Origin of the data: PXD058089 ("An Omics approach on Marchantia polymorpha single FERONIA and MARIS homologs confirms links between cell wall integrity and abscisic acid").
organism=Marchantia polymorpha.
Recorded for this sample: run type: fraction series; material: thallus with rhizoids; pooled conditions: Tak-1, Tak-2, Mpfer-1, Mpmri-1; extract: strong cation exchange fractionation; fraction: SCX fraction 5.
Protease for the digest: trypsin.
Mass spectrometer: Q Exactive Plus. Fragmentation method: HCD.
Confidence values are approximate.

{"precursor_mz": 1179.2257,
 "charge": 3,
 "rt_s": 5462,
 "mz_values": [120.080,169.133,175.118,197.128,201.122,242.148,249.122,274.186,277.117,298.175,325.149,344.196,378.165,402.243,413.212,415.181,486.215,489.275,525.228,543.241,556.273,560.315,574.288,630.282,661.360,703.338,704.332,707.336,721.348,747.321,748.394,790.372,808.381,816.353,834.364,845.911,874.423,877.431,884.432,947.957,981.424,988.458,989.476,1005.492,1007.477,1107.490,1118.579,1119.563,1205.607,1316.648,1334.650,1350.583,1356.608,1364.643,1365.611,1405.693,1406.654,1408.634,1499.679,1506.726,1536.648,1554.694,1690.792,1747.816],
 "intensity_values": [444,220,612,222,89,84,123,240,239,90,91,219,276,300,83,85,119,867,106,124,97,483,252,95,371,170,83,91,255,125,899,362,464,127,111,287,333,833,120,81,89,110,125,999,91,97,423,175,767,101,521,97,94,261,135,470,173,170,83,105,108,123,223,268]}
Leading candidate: FETPVFSPTTDQGFSFGPSTAESLQESTASQVR [almost certain, 99%]
PTMs: none | Chemical formula: C155H231N39O56 | Error: +3.6 ppm | Explained intensity: 85% | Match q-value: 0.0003 | Protein's organism: Marchantia polymorpha | Measured neutral mass: 3534.655 Da
Identified fragments: y1 175.118, y2 274.186, y3 402.243, y4 489.275, y5 560.315, y6 661.360, y7 748.394, y8 877.431, y9 1005.492, y10 1118.579, y11 1205.607, y12 1334.650, y13 1405.693, y13^2 703.338, y14 1506.726, y16 1690.792, y16^2 845.911, y17 1747.816, y17^2 874.423, y18^2 947.957, y26^2 1364.643, b2 277.117, b3 378.165, b5 574.288, b6 721.348, b7 808.381, b14 1554.694, y12-18 1316.648, b5-18 556.273, b7-18 790.372, b9-18 988.458, a2 249.122, internal PV-28 169.133, internal PV 197.128, internal SL 201.122, internal LQ 242.148, internal TPV 298.175, internal PVF 344.196, internal PTTD 415.181, internal PSTAE 486.215, internal PTTDQ 543.241, F immonium 120.080